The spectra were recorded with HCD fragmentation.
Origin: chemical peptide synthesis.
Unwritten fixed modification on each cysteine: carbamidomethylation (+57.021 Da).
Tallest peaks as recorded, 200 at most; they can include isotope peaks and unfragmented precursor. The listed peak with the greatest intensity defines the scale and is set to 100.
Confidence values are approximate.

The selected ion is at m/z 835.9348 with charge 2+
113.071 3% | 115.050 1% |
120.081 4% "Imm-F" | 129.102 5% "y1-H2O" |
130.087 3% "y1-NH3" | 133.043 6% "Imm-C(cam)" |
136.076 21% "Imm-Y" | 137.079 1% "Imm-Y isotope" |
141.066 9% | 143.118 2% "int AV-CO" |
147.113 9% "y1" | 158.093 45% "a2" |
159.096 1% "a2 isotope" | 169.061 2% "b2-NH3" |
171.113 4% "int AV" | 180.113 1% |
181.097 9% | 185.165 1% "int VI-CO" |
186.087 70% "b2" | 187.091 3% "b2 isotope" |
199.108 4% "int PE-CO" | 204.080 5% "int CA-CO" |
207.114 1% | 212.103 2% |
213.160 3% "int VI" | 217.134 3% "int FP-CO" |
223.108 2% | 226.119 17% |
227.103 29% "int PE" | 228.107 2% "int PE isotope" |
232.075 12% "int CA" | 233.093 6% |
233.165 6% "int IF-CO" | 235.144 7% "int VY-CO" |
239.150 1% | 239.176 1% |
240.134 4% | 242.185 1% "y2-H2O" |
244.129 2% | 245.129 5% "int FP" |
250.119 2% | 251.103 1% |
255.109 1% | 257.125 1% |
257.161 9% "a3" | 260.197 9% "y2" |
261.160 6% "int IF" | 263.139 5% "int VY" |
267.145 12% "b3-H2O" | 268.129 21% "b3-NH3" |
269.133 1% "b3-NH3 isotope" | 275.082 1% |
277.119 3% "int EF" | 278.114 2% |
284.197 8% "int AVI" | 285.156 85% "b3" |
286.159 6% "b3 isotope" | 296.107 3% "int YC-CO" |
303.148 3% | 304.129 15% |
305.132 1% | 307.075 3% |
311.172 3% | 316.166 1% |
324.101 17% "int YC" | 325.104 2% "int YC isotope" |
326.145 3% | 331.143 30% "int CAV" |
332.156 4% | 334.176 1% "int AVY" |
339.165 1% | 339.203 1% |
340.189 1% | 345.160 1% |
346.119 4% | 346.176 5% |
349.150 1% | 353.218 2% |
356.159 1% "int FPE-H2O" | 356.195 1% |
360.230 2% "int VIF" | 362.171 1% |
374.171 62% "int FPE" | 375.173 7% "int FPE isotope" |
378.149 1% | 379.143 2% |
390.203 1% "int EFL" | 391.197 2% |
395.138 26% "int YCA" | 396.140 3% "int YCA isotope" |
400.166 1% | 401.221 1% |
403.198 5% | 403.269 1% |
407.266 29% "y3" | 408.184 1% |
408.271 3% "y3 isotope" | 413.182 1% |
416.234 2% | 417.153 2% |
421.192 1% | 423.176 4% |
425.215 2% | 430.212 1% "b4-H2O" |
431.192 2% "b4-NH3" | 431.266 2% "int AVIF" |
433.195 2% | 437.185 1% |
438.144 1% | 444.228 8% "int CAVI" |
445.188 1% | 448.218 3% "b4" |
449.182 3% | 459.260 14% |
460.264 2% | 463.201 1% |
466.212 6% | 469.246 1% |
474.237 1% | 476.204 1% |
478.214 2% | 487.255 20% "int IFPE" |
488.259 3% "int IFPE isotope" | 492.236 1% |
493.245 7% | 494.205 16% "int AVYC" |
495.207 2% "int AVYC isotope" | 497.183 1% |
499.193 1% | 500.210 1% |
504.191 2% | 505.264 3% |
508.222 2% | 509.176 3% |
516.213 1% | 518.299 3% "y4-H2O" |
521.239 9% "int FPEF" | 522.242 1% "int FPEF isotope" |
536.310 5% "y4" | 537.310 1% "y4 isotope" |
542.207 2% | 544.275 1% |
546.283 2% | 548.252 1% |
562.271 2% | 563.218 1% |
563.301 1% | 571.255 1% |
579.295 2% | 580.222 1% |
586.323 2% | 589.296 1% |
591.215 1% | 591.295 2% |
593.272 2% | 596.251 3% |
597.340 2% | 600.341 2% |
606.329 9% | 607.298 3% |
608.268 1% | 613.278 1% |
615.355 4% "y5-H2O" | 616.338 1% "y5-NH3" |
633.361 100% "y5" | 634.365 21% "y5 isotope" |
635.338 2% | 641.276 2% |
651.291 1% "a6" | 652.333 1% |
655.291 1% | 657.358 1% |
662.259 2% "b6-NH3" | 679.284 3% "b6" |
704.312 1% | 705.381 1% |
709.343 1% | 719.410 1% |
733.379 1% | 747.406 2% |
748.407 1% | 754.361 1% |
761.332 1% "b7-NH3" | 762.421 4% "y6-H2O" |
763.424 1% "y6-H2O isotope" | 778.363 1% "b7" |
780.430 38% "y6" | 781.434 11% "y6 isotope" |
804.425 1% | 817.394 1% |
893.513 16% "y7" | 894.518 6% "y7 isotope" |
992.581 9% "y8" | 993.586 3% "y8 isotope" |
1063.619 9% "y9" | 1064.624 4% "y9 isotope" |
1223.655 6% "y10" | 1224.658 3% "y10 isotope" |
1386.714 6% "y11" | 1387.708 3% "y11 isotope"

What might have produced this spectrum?
NAVYCAVIFPEFLK
Posterior probability: 0.99
Other candidates: -

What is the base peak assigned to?
That peak, m/z 633.361, is y5: the last 5 residues (PEFLK), charge 1+.

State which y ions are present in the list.
y1, y2, y3, y4, y5, y6, y7, y8, y9, y10 and y11.

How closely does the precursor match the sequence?
Calculated m/z 835.9342 implies an error of +0.7 ppm.

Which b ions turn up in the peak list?
b2, b3, b4, b6 and b7.